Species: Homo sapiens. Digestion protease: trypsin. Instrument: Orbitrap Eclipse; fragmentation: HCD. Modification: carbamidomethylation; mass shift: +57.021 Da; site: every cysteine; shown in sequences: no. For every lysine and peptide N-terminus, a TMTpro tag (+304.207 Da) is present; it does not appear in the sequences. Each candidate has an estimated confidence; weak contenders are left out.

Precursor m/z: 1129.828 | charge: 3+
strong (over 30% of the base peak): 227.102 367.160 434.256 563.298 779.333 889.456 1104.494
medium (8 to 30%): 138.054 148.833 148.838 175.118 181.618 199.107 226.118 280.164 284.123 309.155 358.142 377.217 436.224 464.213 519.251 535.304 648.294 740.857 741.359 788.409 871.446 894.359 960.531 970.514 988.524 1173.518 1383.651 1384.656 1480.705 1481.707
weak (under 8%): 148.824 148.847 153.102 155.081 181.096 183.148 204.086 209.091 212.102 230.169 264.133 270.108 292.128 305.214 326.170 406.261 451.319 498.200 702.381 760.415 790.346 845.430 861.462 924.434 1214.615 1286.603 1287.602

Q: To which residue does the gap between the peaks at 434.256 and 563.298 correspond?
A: It works out to 129.042, which fits glutamate (E) (residue mass 129.043).

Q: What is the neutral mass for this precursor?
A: With 1.00728 as the proton mass, (m/z − 1.00728) × 3 = 3386.462 Da.

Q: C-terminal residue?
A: Residue: arginine (R).

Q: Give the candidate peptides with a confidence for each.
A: EEPQTVPEMPGET[Phospho]PPLS[Phospho]PIDMESQER
Conf.: 99%

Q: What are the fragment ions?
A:
  563.298 b2+
  434.256 b1+
  779.333 y6+
  889.456 b5+
  1104.494 y9+
  227.102 int EP
  871.446 b5-H2O+
  988.524 b6+
  788.409 b4+
  741.359 y13-H3PO4++ 13C
  519.251 y4+
  970.514 b6-H2O+
  1481.707 y13-H3PO4+ 13C
  894.359 y7+
  175.118 y1+
  1384.656 y12-H3PO4+ 13C
  1480.705 y13-H3PO4+
  535.304 a2+
  740.857 y13-H3PO4++
  199.107 int EP-CO
  1173.518 y10-H3PO4+
  960.531 a6+
  226.118 int PQ
  1383.651 y12-H3PO4+
  284.123 int PGE
  358.142 int PEM
  648.294 y5+
  155.081 int PG
  305.214 intact tag
  1287.602 y11-H3PO4+ 13C
  1214.615 b8+
  760.415 a4+
  861.462 a5+
  209.091 int EP-H2O
  1286.603 y11-H3PO4+
  406.261 a1+
  326.170 int VPE

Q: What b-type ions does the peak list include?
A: b1, b2, b4, b5, b6 and b8.

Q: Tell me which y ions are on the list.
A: y1, y4, y5, y6, y7 and y9.

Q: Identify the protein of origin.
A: Transcription factor Jun (JUN, P05412), residues 227 to 252.

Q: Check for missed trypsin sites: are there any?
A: None.